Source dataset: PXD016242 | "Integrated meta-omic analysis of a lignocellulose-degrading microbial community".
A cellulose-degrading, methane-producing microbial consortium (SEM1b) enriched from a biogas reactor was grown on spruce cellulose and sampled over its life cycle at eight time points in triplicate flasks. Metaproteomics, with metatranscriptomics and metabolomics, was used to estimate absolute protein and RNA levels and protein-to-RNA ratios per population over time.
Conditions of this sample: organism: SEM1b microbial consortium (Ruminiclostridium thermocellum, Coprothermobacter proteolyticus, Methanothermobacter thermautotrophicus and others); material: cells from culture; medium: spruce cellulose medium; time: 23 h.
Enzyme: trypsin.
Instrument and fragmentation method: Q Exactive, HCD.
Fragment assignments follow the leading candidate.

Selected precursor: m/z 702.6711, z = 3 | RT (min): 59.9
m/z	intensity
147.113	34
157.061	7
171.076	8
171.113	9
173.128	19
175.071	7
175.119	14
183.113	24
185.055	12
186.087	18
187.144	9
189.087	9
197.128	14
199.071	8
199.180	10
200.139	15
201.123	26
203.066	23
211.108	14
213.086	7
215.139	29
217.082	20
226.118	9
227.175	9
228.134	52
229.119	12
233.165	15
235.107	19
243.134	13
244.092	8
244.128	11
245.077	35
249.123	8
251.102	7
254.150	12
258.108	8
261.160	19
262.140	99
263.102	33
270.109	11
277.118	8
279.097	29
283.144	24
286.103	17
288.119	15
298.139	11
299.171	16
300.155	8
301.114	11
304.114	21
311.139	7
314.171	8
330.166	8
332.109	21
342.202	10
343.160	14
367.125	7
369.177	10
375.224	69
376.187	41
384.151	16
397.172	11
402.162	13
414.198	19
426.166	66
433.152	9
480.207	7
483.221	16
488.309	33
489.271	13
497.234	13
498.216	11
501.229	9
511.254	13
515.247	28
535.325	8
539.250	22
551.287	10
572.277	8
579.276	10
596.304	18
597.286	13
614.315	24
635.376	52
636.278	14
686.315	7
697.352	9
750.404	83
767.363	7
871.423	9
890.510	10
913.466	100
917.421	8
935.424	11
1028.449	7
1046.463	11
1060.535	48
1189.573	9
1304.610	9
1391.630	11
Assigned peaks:
147.11	y1
262.14	y2
375.22	y3
488.31	y4
635.38	y5
750.40	y6
913.47	y7
1060.54	y8
1189.57	y9
1304.61	y10
1391.63	y11
228.13	b2
299.17	b3
414.20	b4
515.25	b5
614.32	b6
917.42	b9
1046.46	b10
244.13	y2-H2O
211.11	b2-NH3
397.17	b4-NH3
497.23	b5-H2O
498.22	b5-NH3
596.30	b6-H2O
597.29	b6-NH3
697.35	b7-H2O
1028.45	b10-H2O
200.14	a2
171.08	int. TS-H2O
173.13	int. TV-CO
175.07	int. SD-CO
183.11	int. TV-H2O
185.06	int. SD-H2O
186.09	int. NA
189.09	int. TS
199.07	int. DT-H2O
199.18	int. LI-CO
201.12	int. TV
203.07	int. SD
217.08	int. DT
227.18	int. LI
229.12	int. ID
233.17	int. FL-CO
235.11	int. DF-CO
245.08	int. DE
249.12	int. EF-CO
251.10	int. YD-CO
261.16	int. FL
263.10	int. DF
270.11	int. ADT-H2O
277.12	int. EF
279.10	int. YD
283.14	int. FY-CO
286.10	int. TSD-H2O
288.12	int. ADT
301.11	int. NAD
304.11	int. TSD
311.14	int. FY
332.11	int. SDE
342.20	int. LID
376.19	int. DFL
402.16	int. NADT
426.17	int. FYD
489.27	int. DFLI
539.25	int. YDFL
Putative peptide: LNADTVTSDEFYDFLIDK - confident, 99%
Molecular formula: C95H140N20O34
Theoretical neutral mass: 2104.9841 Da
Precursor error: +3.5 ppm
Share of listed intensity explained: 80%
From protein: Fe-S oxidoreductase (COPRO5265_1239, B5Y9U8)
Taxon: Coprothermobacter proteolyticus
Observed mass: 2104.991 Da